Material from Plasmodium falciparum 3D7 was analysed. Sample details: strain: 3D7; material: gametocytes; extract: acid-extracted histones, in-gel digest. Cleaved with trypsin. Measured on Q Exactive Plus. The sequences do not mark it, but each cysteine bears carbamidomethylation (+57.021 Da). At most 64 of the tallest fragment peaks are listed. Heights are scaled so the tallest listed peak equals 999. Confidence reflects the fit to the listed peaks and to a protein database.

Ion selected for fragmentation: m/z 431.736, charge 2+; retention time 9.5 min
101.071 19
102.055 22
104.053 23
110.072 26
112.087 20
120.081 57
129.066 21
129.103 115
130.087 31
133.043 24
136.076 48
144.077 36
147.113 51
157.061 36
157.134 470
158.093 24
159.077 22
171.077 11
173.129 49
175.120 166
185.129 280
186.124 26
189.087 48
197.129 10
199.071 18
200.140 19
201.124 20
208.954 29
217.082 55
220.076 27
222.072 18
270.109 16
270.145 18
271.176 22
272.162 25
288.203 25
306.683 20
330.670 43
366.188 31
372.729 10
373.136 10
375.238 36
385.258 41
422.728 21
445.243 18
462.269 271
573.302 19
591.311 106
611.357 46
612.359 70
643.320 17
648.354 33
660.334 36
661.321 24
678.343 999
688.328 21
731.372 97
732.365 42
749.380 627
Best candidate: IASESSLR [99%]
Modified residues: none
Chemical formula: C35H63N11O14
Calculated mass: 861.4556 Da
Share of listed intensity explained: 79%
Cleavages seen: 7 of 7
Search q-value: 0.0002
Residues whose order the peaks leave open: none
Labelled peaks: y1 175.120, y2 288.203, y3 375.238, y4 462.269, y5 591.311, y6 678.343, y7 749.380, b2 185.129, b3 272.162, y1-17 158.093, y2-17 271.176, y4-17 445.243, y5-18 573.302, y6-18 660.334, y6-17 661.321, y6-18^2 330.670, y7-18 731.372, y7-18^2 366.188, a2 157.134, p-18^2 422.728, internal-AS 159.077, internal-SL-28 173.129, internal-SE-28 189.087, internal-SE-18 199.071, internal-SL 201.124, internal-SE 217.082, immonium E 102.055, immonium R-17 112.087